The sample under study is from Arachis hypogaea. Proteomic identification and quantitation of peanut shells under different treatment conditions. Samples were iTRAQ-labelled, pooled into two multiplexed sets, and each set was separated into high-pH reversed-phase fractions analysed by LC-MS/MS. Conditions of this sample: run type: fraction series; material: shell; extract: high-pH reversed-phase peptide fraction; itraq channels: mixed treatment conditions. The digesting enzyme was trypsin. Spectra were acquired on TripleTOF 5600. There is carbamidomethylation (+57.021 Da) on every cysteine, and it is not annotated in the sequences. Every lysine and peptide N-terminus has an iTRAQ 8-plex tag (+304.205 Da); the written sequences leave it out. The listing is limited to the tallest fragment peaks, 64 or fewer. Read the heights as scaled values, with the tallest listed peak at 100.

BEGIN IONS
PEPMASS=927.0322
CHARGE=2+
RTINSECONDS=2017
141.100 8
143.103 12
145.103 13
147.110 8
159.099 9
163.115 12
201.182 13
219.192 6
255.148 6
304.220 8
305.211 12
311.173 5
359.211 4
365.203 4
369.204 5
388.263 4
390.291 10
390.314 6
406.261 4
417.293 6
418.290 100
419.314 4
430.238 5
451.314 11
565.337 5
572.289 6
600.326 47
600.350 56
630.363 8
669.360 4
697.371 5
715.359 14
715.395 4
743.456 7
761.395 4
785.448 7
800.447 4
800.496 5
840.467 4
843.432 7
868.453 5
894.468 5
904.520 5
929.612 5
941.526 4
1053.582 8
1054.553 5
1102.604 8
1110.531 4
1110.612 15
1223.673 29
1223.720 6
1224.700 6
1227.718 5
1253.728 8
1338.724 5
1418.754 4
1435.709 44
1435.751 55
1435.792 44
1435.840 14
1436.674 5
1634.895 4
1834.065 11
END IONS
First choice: LPDLGPIGAN(deam)GLASPR (confidence 0.98)
Formula: C75[13C]7H137N22[15N]O25; Precursor mass error: +7.4 ppm; Matched intensity: 45%; Cleavages seen: 10 of 15; Protein: Homogentisate 1,2-dioxygenase (Ahy_B03g066231, A0A445A3H1); Species: Arachis hypogaea
Assignments: 359.211: y3, 430.238: y4, 600.350: y6, 715.359: y7, 843.432: y9, 1053.582: y11, 1110.612: y12, 1223.673: y13, 1338.724: y14, 1435.751: y15, 418.290: b1, 743.456: b4, 800.496: b5, 1253.728: b10, 255.148: y2-NH3, 697.371: y7-H2O, 1418.754: y15-NH3, 305.211: intact tag